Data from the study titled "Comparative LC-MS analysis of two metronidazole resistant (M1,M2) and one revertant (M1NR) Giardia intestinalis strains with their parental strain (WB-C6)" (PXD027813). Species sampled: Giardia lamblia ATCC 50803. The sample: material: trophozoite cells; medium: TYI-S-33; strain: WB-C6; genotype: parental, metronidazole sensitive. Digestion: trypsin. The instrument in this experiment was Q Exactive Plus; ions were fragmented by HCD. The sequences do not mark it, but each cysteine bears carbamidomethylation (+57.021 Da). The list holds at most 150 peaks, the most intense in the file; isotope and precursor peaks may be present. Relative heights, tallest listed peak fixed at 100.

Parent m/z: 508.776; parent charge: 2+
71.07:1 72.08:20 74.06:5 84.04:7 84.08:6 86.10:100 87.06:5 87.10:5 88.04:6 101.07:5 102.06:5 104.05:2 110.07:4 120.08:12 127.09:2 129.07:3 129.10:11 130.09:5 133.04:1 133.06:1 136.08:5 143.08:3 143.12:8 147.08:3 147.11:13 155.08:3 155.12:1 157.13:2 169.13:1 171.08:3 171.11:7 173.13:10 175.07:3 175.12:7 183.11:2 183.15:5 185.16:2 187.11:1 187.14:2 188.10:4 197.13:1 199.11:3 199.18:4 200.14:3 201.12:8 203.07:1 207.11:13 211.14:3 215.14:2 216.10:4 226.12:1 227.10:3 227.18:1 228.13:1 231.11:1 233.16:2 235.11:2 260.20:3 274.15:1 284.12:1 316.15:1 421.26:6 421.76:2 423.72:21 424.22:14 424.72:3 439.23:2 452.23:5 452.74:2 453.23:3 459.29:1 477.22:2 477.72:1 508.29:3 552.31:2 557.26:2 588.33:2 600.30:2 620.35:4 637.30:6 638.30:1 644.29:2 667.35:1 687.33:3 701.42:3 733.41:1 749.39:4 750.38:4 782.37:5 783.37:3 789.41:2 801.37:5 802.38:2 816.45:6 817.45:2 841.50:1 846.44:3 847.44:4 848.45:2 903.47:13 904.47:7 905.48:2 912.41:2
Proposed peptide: LGPECSLLK
Assignment confidence: 99%
Close rivals: nothing close
Theoretical neutral mass: 1015.5372 Da; Taxon: Giardia intestinalis; Neutral mass: 1015.537 Da; Order not fixed by the main ion series: C5-L7
Annotation:
Imm-E-H2O 84.04
Imm-K-NH3 84.08
Imm-L/I 86.10
Imm-L/I 13C 87.10
Imm-E 102.06
GP-CO internal 127.09
y1-H2O 129.10
y1-NH3 130.09
Imm-C(cam) 133.04
a2 143.12
y1 147.11
GP internal 155.08
b2 171.11
SL-CO internal 173.13
SL-H2O internal 183.11
PE-CO internal 199.11
LL-CO internal 199.18
SL internal 201.12
PE internal 227.10
LL internal 227.18
y2 260.20
GPE internal 284.12
y7++ 423.72
y7++ 13C 424.22
y7++ 13C2 424.72
y8++ 452.23
y8++ 13C 452.74
y5 620.35
y6 749.39
y7 846.44